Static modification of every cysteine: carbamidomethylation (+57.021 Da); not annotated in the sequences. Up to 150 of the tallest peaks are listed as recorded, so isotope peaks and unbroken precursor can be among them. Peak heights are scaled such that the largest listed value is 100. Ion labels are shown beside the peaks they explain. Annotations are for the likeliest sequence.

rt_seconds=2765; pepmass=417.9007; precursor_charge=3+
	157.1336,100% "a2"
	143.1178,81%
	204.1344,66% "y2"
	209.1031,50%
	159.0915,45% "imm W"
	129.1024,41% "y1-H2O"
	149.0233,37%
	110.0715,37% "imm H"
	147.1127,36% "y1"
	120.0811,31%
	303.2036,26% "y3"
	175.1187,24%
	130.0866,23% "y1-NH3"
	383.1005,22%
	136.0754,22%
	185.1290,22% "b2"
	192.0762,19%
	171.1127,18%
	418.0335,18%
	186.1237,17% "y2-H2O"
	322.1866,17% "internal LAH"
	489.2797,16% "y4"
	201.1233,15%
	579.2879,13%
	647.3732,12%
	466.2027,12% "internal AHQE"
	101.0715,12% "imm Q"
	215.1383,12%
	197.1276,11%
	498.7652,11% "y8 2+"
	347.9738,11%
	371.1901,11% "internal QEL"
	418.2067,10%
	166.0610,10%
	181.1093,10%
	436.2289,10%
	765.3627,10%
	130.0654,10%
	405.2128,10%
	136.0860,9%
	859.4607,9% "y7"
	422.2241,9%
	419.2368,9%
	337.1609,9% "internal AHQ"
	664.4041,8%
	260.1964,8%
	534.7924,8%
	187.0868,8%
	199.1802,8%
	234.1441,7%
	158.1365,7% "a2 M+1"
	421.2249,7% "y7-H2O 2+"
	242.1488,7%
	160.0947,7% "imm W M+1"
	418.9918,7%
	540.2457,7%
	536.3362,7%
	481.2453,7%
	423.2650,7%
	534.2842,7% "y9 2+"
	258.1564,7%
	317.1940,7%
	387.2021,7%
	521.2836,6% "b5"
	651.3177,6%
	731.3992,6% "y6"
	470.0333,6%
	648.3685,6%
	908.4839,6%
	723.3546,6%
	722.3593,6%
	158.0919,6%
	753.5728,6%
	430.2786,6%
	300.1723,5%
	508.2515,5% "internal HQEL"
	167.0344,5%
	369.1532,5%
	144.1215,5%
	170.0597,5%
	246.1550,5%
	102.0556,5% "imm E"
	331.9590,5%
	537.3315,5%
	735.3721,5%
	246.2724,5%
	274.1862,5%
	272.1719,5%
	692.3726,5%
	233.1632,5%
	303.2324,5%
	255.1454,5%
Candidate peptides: {"ALAHQELWVGK": 0.99}
Modified residues: none | Formula: C58H90N16O15 | Precursor error: +2.5 ppm | Cleavages seen: 8 of 10 | Measured neutral mass: 1250.680 Da | Termini: one end was not made by the enzyme | Order not fixed by the main ion series: A1-L2, E6-L7

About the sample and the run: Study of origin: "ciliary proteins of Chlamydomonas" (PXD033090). The specimen is from Chlamydomonas reinhardtii. The sample: strain: 21gr (CC-1690, mt+); genotype: wild type; material: cilia. Cleavage enzyme: trypsin. Mass spectrometer: Q Exactive HF. Fragmentation method: HCD.